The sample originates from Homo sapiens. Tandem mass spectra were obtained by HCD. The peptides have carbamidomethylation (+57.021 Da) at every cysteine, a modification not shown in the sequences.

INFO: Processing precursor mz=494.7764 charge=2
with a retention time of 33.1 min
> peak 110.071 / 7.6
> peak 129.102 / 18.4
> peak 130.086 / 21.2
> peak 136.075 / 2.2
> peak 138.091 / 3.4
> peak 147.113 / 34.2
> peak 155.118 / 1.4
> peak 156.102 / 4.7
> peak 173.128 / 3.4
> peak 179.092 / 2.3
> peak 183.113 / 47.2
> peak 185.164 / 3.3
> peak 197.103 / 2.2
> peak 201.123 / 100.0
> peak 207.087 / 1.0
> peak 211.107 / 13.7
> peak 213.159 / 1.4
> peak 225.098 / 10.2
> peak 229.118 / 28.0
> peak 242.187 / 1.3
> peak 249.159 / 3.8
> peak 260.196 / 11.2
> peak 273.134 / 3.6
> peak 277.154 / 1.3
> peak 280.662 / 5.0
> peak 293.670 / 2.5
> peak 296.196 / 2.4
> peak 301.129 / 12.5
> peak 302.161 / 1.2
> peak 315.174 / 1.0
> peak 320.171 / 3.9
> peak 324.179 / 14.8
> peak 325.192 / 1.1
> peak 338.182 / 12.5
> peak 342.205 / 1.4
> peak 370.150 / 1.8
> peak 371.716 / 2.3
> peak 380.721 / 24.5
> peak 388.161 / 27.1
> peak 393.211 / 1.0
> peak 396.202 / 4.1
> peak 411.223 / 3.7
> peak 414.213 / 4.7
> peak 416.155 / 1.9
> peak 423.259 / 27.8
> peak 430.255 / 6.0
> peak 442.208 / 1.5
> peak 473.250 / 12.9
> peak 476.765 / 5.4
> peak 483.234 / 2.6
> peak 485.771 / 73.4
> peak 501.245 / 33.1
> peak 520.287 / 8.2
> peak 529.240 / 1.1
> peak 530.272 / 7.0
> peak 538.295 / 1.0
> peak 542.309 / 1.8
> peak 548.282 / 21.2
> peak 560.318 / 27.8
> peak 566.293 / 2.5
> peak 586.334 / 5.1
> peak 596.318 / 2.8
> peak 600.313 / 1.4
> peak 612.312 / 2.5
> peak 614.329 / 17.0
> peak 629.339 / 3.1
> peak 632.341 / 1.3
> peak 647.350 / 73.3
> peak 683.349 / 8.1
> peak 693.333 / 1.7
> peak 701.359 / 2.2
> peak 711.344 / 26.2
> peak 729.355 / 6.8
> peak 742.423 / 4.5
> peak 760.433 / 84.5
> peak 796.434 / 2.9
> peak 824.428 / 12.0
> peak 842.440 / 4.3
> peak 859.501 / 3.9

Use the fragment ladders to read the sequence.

At charge 2+, a precursor m/z of 494.7764 gives a neutral mass of 987.538 Da.

y ions read from the C-terminal end; the starting point is water plus a proton (19.018):
y1 147.113: +128.095 = K
y2 260.196: +113.083 = L/I
y3 423.259: +163.063 = Y
y4 560.318: +137.059 = H
y5 647.350: +87.032 = S
y6 760.433: +113.083 = L/I
y7 859.501: +99.068 = V
Subtracting the last y ion from MH+: 129.04 = E

The b ions, taken from the N-terminus, build up from a proton (1.007):
b2 229.118: +228.111 = perhaps D + L/I, or E + V, or M + P (order unknown)
b3 342.205: +113.087 = L/I
b5 566.293: +224.088 = perhaps H + S (order unknown)
b6 729.355: +163.062 = Y
b7 842.440: +113.085 = L/I
Subtract the last b ion from the whole peptide (MH+, less water): 128.09 = K

Peptide matched to the spectrum: EVLSHYIK, computed mass 987.539 Da. Note that the steps do not separate L from I.

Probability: 0.99
Assigned peaks: {"110.07": "immonium H", "129.10": "y1-H2O", "130.09": "y1-NH3", "136.08": "immonium Y", "147.11": "y1", "185.16": "internal VL-CO", "197.10": "internal SH-CO", "201.12": "a2", "207.09": "internal SH-H2O", "211.11": "b2-H2O", "213.16": "internal VL", "225.10": "internal SH", "229.12": "b2", "242.19": "y2-H2O", "249.16": "internal YI-CO", "260.20": "y2", "273.13": "internal HY-CO", "277.15": "internal YI", "280.66": "y4^2+", "301.13": "internal HY", "315.17": "y5-H2O^2+", "320.17": "internal LSH-H2O", "324.18": "y5^2+", "338.18": "internal LSH", "342.21": "b3", "370.15": "internal SHY-H2O", "371.72": "y6-H2O^2+", "380.72": "y6^2+", "388.16": "internal SHY", "411.22": "b4-H2O", "414.21": "internal HYI", "423.26": "y3", "430.26": "y7^2+", "485.77": "precursor-H2O^2+", "501.25": "internal LSHY", "538.30": "a5", "542.31": "y4-H2O", "548.28": "b5-H2O", "560.32": "y4", "566.29": "b5", "629.34": "y5-H2O", "647.35": "y5", "701.36": "a6", "711.34": "b6-H2O", "729.36": "b6", "742.42": "y6-H2O", "760.43": "y6", "824.43": "b7-H2O", "842.44": "b7", "859.50": "y7"}